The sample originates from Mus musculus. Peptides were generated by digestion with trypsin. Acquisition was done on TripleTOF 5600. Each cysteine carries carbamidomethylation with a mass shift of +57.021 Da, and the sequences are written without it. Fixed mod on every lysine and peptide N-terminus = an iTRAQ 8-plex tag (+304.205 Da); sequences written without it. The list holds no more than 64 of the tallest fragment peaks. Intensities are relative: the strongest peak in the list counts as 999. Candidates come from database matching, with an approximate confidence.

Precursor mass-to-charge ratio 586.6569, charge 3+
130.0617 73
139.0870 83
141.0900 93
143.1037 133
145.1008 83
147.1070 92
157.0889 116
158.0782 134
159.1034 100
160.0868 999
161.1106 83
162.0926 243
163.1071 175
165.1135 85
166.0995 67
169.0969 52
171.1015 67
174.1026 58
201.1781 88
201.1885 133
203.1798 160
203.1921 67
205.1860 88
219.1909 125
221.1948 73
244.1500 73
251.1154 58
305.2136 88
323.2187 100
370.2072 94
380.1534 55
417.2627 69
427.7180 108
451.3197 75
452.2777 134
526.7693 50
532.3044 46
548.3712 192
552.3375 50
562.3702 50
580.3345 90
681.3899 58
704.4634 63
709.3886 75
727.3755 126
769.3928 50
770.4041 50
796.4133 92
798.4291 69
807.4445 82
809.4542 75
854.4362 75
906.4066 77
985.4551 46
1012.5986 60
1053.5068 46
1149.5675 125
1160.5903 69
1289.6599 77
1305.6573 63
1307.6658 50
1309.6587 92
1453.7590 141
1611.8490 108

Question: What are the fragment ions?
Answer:
451.3197	y1
548.3712	y2
704.4634	y3
417.2627	y4^2
452.2777	b1
580.3345	b2
709.3886	b3
796.4133	b4
1307.6658	b8
1289.6599	b8-18
552.3375	a2
681.3899	a3
305.2136	whole tag

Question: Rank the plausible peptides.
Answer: FQESEERPK
Certainty: very strong
Next best: none close

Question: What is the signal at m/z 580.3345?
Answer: Ion: b2. m/z: 580.3345. Corresponds to the first 2 residues (FQ), charge 1+.